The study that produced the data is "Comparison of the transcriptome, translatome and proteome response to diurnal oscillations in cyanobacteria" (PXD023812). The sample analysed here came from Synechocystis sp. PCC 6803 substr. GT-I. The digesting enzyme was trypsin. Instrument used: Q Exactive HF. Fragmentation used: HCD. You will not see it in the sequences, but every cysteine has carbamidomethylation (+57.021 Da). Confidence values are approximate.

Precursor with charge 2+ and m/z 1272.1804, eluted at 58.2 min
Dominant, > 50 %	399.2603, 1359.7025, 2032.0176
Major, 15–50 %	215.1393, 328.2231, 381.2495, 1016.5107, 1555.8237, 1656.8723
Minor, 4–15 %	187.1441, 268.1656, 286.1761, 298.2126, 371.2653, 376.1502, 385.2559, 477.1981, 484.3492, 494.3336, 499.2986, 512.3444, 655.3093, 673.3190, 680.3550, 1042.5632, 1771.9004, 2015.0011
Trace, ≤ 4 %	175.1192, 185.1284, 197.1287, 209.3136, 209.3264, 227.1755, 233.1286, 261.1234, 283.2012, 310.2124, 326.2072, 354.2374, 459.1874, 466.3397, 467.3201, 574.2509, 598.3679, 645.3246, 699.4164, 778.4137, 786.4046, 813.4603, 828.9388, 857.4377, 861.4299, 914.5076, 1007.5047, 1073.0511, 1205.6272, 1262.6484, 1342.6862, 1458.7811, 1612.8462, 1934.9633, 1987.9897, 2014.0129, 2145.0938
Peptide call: TILAIPYDTPVPGYQTNTVNPLR (confident, 99%)
Formula: C116H183N29O35
Calculated mass: 2542.3431 Da
Cleavages seen: 20 of 22
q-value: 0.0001
Protein's organism: Synechocystis sp.
Precursor neutral mass: 2542.346 Da
Order taken from the database: T1-I2, P21-L22
Ions assigned: 2032.02 = y(18) | 399.26 = b(4) | 1359.70 = y(12) | 1555.82 = y(14) | 328.22 = b(3) | 381.25 = b(4)-H2O | 1656.87 = y(15) | 1016.51 = y(18)²⁺ | 215.14 = b(2) | 477.20 = internal-PYDT | 673.32 = internal-PYDTPV | 494.33 = b(5)-H2O | 512.34 = b(5) | 187.14 = a(2) | 376.15 = internal-PYD | 371.27 = a(4) | 2015.00 = y(18)-NH3 | 484.35 = a(5) | 1771.90 = y(16) | 499.30 = y(4) | 385.26 = y(3) | 680.36 = y(12)²⁺ | 298.21 = internal-ILA | 1042.56 = y(9) | 2014.01 = y(18)-H2O | 185.13 = internal-LA | 914.51 = y(8) | 1007.50 = y(18)-H2O²⁺ | 1934.96 = y(17) | 310.21 = b(3)-H2O | 1073.05 = y(19)²⁺ | 574.25 = internal-PYDTP | 233.13 = internal-PY-CO | 2145.09 = y(19) | 175.12 = y(1) | 197.13 = b(2)-H2O | 261.12 = internal-PY | 1458.78 = y(13) | 1262.65 = y(11) | 1342.69 = y(12)-NH3 | 699.42 = y(6) | 828.94 = y(15)²⁺ | 778.41 = y(14)²⁺ | 227.18 = internal-IL | 813.46 = y(7) | 598.37 = y(5) | 1205.63 = y(10)